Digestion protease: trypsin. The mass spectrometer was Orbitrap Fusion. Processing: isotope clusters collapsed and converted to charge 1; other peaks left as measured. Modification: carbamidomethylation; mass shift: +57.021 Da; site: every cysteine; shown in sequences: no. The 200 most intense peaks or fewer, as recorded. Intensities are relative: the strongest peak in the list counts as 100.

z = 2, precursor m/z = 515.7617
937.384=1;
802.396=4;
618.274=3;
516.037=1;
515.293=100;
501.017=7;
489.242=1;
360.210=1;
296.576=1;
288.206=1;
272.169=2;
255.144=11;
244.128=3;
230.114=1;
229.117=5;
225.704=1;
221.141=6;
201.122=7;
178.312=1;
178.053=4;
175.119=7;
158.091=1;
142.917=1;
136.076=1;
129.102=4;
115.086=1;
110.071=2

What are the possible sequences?
VEAIEEQGR (95%)

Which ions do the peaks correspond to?
158.091 -> y1-NH3; 175.119 -> y1; 201.122 -> a2; 229.117 -> b2; 489.242 -> y4; 618.274 -> y5; 802.396 -> y7

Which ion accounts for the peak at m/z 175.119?
The ion observed at m/z 175.119 is y1. It represents the last residue (R), charge 1+.

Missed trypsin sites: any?
None.

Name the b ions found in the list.
b2.

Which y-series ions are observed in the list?
y1, y4, y5 and y7.